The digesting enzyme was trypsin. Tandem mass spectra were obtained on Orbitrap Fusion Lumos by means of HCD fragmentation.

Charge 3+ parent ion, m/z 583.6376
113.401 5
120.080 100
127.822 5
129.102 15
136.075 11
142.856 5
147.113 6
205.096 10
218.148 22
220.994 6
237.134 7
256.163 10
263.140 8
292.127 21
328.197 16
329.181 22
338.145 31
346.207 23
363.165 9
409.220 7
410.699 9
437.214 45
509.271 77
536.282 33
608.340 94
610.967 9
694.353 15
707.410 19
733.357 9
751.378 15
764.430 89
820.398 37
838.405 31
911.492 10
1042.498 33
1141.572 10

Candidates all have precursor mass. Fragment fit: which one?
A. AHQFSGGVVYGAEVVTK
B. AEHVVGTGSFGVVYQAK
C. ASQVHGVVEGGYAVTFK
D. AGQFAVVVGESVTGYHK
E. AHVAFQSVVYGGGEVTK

Option B, AEHVVGTGSFGVVYQAK. Matched b and y fragment ions: 2 for A, 16 for B, 1 for C, 1 for D and 2 for E.

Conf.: 99%
Fragment ions: immonium F 120.080 | y1-H2O 129.102 | immonium Y 136.075 | y1 147.113 | int. FG 205.096 | y2 218.148 | int. HV 237.134 | int. VVG 256.163 | int. VY 263.140 | int. YQ 292.127 | y3-H2O 328.197 | y3-NH3 329.181 | b3 338.145 | y3 346.207 | int. YQA 363.165 | a4 409.220 | b9-H2O^2+ 410.699 | b4 437.214 | y4 509.271 | b5 536.282 | y5 608.340 | b7 694.353 | y6 707.410 | b8-H2O 733.357 | b8 751.378 | y7 764.430 | b9-H2O 820.398 | b9 838.405 | y8 911.492 | b11 1042.498 | b12 1141.572